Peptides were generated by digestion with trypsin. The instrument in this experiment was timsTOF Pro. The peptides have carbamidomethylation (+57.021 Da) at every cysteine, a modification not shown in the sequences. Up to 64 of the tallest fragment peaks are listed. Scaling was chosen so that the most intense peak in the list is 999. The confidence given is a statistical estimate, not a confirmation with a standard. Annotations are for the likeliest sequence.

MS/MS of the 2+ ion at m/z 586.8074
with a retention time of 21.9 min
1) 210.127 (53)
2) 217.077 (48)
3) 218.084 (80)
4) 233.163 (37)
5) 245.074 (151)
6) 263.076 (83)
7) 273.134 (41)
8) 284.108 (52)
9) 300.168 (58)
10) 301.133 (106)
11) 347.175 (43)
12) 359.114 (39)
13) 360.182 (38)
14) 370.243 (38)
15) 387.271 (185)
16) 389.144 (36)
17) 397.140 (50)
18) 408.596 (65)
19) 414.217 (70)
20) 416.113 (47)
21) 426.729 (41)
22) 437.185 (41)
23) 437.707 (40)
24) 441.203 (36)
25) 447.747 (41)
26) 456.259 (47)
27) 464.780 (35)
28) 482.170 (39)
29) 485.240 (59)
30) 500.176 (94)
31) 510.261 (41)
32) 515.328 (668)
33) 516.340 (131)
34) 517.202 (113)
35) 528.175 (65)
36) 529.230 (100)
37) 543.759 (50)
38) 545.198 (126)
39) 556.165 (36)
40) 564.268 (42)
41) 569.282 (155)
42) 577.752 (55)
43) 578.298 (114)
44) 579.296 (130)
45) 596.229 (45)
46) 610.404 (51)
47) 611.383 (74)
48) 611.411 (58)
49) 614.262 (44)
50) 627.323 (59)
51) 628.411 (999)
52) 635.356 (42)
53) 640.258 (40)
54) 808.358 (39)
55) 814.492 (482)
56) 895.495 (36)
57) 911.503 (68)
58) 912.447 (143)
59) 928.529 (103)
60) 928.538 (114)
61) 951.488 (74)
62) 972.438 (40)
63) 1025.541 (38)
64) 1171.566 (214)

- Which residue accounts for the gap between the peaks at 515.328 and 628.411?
  Peak-to-peak difference 113.083; matches leucine or isoleucine (L/I), residue mass 113.084.

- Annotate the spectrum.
  387.271 (y3+), 515.328 (y4+), 628.411 (y5+), 814.492 (y6+), 928.538 (y7+), 245.074 (b2+), 359.114 (b3+), 545.198 (b4+), 370.243 (y3-NH3+), 611.383 (y5-NH3+), 911.503 (y7-NH3+), 456.259 (y7-NH3++), 528.175 (b4-NH3+), 517.202 (a4+), 578.298 (p-NH3++), 300.168 (internal WL)

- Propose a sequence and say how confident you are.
    DENWLQVLR | 99%

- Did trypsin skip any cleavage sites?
  Count: 0.

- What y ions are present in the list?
  y3, y4, y5, y6 and y7.